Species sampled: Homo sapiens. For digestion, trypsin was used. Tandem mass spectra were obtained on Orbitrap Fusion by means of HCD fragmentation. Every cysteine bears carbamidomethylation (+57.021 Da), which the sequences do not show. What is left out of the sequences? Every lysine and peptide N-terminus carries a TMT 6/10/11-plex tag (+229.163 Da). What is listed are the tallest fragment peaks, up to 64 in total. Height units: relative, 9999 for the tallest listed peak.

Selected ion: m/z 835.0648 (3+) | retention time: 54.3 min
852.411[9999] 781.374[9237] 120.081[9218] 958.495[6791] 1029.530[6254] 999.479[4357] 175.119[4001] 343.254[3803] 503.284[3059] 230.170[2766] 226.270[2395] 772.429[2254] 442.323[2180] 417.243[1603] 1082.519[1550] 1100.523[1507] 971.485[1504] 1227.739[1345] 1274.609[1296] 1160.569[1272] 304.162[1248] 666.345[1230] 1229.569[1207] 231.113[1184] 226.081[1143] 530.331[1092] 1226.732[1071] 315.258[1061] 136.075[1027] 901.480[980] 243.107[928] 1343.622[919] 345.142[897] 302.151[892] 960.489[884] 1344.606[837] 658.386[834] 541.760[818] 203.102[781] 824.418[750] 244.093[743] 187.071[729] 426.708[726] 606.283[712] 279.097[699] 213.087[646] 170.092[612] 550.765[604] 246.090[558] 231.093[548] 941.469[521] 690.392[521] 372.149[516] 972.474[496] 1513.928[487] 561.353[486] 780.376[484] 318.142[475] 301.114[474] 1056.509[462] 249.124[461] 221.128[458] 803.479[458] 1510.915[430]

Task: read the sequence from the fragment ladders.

The 3+ precursor ion, m/z 835.0648, has neutral mass 2502.173 Da.

y ions, from the C-terminus, starting at water plus a proton (19.018):
y1 175.119: +156.101 = R
y2 304.162: +129.043 = E
y3 417.243: +113.081 = L/I
y4 530.331: +113.088 = L/I
y5 658.386: +128.055 = Q
y6 772.429: +114.043 = N
y7 901.480: +129.051 = E
y8 958.495: +57.015 = G
y9 1029.530: +71.035 = A
y10 1160.569: +131.039 = M
y11 1274.609: +114.040 = N
The last y ion falls 1228.57 short of MH+, which corresponds to residues not identified by this step

The b series goes from the N-terminus, and its starting value is a proton (1.007):
b1 343.254: +342.247 = L/I with the terminal +229.16
b2 503.284: +160.030 = C(+57.02)
b3 666.345: +163.061 = Y
b4 781.374: +115.029 = D
b5 852.411: +71.037 = A
b6 999.479: +147.068 = F
b7 1100.523: +101.044 = T
b8 1229.569: +129.046 = E
b9 1343.622: +114.053 = N

Matched to LCYDAFTENMAGENQLLER, 2502.172 Da calc. Telling L from I takes more than these masses.

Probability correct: 99%
Assignments: 120.08 -> imm F, 136.08 -> imm Y, 175.12 -> y1, 187.07 -> DA internal, 221.13 -> FT-CO internal, 226.08 -> EN-H2O internal, 230.17 -> cleaved tag, 231.11 -> FT-H2O internal, 243.11 -> NQ internal, 244.09 -> EN internal, 246.09 -> NM internal, 249.12 -> FT internal, 279.10 -> YD internal, 301.11 -> GEN internal, 304.16 -> y2, 315.26 -> a1, 343.25 -> b1, 345.14 -> TEN internal, 372.15 -> ENQ internal, 417.24 -> y3, 503.28 -> b2, 530.33 -> y4, 658.39 -> y5, 666.35 -> b3, 772.43 -> y6, 781.37 -> b4, 824.42 -> a5, 852.41 -> b5, 901.48 -> y7, 941.47 -> y8-NH3, 958.50 -> y8, 971.49 -> a6, 999.48 -> b6, 1029.53 -> y9, 1082.52 -> b7-H2O, 1100.52 -> b7, 1160.57 -> y10, 1229.57 -> b8, 1274.61 -> y11, 1343.62 -> b9